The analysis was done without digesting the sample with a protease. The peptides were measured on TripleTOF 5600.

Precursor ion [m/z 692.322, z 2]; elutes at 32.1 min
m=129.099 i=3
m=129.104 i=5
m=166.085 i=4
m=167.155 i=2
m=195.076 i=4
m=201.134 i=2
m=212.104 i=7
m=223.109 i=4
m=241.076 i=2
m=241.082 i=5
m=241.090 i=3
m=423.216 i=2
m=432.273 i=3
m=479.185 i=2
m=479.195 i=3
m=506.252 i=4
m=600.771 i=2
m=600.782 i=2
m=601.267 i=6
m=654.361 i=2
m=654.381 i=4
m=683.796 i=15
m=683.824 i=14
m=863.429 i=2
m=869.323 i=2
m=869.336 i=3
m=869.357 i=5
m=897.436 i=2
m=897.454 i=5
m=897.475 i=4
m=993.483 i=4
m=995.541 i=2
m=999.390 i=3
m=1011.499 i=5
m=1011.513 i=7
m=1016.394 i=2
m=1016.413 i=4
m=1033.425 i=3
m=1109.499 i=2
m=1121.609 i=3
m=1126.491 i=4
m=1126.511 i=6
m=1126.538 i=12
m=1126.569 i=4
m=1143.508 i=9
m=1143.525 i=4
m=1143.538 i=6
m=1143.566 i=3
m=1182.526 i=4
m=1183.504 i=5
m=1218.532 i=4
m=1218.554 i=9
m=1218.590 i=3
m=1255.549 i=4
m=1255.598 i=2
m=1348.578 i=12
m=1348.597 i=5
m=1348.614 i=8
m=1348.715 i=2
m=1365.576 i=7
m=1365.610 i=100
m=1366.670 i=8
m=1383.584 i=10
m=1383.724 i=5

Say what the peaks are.
| m/z | ion |
|---|---|
| 166.085 | y1 |
| 223.109 | y2 |
| 654.381 | y5 |
| 897.454 | y7 |
| 1011.499 | y8 |
| 506.252 | y8++ |
| 1126.538 | y9 |
| 1255.549 | y10 |
| 1033.425 | b8 |
| 1218.554 | b10 |
| 993.483 | y8-H2O |
| 1109.499 | y9-NH3 |
| 241.082 | b2-NH3 |
| 869.336 | b7-NH3 |
| 1016.413 | b8-NH3 |
| 1143.525 | b9-H2O |
| 600.771 | b10-H2O++ |
| 601.267 | b10-NH3++ |
| 683.796 | precursor-NH3++ |
| 432.273 | RFK internal |

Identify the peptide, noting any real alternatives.
QEDNNERFKGF
Confidence: 0.99

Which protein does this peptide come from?
WD repeat-containing protein 76 (WDR76, Q9H967), residues 259 to 269.

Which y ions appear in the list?
y1, y2, y5, y7, y8, y9 and y10.

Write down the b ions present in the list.
b8 and b10.